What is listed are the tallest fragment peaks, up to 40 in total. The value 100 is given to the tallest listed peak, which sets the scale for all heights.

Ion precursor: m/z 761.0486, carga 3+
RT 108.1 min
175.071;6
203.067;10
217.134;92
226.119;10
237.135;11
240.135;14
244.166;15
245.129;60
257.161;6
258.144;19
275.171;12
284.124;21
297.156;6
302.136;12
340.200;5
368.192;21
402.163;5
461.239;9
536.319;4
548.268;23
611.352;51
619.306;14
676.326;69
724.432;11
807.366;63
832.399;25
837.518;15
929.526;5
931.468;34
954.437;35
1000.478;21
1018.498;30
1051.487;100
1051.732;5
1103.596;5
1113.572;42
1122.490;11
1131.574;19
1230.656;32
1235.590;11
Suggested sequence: DSVFFVHVSLVPFMGASGEQK
Conf.: high, 99%
PTMs: none
Molecular formula: C105H157N25O30S
Monoisotopic mass: 2280.1249 Da
Intensity explained: 79%
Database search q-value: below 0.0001
Precursor neutral mass: 2280.124 Da
Stretches of unproven order: D1-S2, F4-H7, G18-E19, Q20-K21
Peaks accounted for:
- y10, 1051.487
- internal PF-CO, 217.134
- y7, 676.326
- y8, 807.366
- internal PF, 245.129
- b10-H2O, 1113.572
- y9, 954.437
- b8, 931.468
- b11, 1230.656
- b9, 1018.498
- b7, 832.399
- y5, 548.268
- b3-H2O, 284.124
- b10, 1131.574
- y2-NH3, 258.144
- y6, 619.306
- y2, 275.171
- b3, 302.136
- internal VH, 237.135
- b2, 203.067
- y4, 461.239
- y2-H2O, 257.161
- a2, 175.071
- a10, 1103.596
- internal SGEQ, 402.163

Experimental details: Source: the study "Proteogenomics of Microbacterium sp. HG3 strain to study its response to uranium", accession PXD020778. Source organism: Microbacterium sp. Cleavage enzyme: trypsin. Acquired on Q Exactive HF.